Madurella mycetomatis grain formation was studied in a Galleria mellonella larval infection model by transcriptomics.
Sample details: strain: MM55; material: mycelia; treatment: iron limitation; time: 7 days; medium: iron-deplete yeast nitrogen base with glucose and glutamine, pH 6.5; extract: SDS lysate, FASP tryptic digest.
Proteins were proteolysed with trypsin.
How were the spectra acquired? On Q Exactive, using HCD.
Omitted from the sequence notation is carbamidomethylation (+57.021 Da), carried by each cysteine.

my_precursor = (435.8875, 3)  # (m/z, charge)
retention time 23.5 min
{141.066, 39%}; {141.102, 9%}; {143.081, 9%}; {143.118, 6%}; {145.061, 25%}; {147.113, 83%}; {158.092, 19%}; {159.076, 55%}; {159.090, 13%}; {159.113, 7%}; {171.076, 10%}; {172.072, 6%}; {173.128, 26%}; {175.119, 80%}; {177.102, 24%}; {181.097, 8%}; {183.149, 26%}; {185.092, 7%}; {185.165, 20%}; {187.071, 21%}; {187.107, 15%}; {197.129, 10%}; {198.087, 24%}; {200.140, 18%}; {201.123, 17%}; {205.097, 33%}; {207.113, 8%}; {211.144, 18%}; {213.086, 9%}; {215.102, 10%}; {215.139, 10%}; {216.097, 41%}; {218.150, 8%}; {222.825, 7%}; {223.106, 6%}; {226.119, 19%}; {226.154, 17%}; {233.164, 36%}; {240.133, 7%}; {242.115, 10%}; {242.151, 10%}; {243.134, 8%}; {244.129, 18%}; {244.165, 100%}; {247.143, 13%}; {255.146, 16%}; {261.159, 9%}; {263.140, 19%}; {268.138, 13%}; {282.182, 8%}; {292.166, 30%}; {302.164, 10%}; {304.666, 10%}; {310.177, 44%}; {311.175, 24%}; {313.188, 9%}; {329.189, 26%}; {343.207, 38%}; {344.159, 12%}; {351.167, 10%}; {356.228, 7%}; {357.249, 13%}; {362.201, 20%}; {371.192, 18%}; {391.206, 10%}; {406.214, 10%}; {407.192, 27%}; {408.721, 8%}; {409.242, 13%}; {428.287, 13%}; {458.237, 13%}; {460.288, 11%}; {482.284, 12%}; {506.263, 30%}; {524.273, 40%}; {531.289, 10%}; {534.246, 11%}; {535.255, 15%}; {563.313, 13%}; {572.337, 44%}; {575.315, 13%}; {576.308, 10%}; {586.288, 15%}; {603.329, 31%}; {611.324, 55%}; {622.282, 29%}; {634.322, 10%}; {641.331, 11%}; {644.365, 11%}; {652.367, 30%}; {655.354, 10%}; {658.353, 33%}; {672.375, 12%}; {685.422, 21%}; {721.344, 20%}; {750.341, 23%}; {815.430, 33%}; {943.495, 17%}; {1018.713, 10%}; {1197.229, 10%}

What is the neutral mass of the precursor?
First m/z − 1.00728, then × 3: 1304.641 Da.

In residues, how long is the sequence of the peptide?
A total of 12 residues.

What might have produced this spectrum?
* FGASGAYKDVYK | 0.99

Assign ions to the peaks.
147.11 y1; 310.18 y2; 524.27 y4; 205.10 b2; 815.43 y6; 506.26 y4-H2O; 292.17 y2-H2O; 652.37 y5; 177.10 a2; 943.50 y8; 409.24 y3

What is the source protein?
Transketolase (MMYC01_200365, A0A175WHS9), residues 636 to 647.

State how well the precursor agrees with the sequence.
The calculated m/z equals 435.8873; accordingly, the error equals +0.4 ppm.

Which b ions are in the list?
b2.

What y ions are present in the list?
y1, y2, y3, y4, y5, y6 and y8.